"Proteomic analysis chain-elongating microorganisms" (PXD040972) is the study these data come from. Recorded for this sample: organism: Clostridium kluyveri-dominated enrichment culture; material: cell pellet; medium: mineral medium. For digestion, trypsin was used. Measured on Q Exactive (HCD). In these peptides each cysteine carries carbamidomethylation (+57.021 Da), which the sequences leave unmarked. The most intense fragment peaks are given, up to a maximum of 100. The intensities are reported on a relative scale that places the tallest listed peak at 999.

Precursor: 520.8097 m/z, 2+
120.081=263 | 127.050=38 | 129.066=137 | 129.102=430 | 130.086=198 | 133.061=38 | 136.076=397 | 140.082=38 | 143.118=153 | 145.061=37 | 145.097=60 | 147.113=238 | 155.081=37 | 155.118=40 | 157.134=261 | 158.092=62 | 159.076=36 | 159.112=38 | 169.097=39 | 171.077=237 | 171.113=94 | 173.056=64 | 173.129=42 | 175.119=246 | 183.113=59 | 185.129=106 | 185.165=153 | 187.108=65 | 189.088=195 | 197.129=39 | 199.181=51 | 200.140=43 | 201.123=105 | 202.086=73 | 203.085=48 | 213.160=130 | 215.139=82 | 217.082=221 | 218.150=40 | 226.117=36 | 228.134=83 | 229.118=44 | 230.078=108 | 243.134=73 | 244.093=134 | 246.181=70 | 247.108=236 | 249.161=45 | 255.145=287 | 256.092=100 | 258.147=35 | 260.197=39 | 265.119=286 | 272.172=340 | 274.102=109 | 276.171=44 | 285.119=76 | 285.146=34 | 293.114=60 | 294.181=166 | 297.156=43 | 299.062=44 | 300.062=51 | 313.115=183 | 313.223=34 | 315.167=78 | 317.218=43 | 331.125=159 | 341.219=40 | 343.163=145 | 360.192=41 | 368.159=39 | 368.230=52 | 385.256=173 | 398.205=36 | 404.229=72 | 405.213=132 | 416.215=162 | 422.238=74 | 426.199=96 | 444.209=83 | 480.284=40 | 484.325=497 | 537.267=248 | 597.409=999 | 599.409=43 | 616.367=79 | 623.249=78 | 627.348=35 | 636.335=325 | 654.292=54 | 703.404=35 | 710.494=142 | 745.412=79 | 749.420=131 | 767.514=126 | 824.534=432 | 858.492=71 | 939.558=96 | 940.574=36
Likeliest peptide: TN(deam)GGIIVIPR 99%
Modifications: deamidation on N2 | Matched intensity: 42% | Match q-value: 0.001 | Measured neutral mass: 1039.605 Da
Marked peaks:
158.092,y(1)-NH3
175.119,y(1)
189.088,a(2)
217.082,b(2)
228.134,int(GGI)
230.078,int(N(deam)GG)
255.145,y(2)-NH3
256.092,b(3)-H2O
272.172,y(2)
274.102,b(3)
313.115,b(4)-H2O
331.125,b(4)
341.219,int(GGII)
343.163,int(N(deam)GGI)
368.230,y(3)-NH3
385.256,y(3)
416.215,a(5)
426.199,b(5)-H2O
444.209,b(5)
484.325,y(4)
597.409,y(5)
710.494,y(6)
767.514,y(7)
824.534,y(8)
939.558,y(9)